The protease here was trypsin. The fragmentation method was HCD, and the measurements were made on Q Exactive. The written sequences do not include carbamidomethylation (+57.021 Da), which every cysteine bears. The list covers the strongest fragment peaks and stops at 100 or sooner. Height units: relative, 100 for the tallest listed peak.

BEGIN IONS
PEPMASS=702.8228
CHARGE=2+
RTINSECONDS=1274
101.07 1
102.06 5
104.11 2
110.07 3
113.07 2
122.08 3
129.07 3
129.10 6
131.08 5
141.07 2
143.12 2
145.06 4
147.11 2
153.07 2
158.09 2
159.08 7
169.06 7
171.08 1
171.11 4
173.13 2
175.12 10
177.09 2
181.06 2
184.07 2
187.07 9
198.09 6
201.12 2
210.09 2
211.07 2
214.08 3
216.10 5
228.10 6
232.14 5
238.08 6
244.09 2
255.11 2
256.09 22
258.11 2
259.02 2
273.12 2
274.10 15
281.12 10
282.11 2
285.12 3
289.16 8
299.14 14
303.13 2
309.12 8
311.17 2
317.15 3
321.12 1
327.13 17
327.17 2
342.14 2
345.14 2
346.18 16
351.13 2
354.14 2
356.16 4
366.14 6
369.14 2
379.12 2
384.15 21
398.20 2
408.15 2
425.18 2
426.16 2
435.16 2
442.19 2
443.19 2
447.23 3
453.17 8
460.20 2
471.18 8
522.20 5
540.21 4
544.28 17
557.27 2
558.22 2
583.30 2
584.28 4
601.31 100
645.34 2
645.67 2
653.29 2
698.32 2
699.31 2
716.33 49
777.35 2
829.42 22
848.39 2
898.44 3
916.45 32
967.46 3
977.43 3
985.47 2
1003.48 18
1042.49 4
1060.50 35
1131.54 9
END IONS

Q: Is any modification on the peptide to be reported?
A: None to report.

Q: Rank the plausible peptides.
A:
1) EGSAGSSLDGPTGGGR - almost certain

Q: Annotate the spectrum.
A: 101.07 internal-AG-CO; 102.06 a1; 129.07 internal-AG; 145.06 internal-GS; 158.09 y1-NH3; 159.08 a2; 169.06 b2-H2O; 173.13 internal-SL-CO; 175.12 y1; 187.07 b2; 198.09 internal-GSA-H2O; 201.12 internal-SL; 216.10 internal-GSA; 232.14 y2; 256.09 b3-H2O; 273.12 internal-GSAG; 274.10 b3; 289.16 y3; 303.13 internal-SAGS; 317.15 a4; 327.13 b4-H2O; 345.14 b4; 346.18 y4; 384.15 b5-H2O; 447.23 y5; 471.18 b6-H2O; 544.28 y6; 557.27 y13-H2O++; 558.22 b7-H2O; 583.30 y7-H2O; 584.28 y7-NH3; 601.31 y7; 698.32 y8-H2O; 699.31 y8-NH3; 716.33 y8; 829.42 y9; 898.44 y10-H2O; 916.45 y10; 985.47 y11-H2O; 1003.48 y11; 1042.49 y12-H2O; 1060.50 y12; 1131.54 y13

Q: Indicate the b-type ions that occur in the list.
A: b2, b3 and b4.

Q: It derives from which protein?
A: Uncharacterized protein (BOX15_Mlig009694g1, A0A267H0E9), residues 238 to 253 (shared; other genes: 1).

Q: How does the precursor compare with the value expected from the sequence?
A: Theoretical m/z = 702.8211, thus error = +2.4 ppm.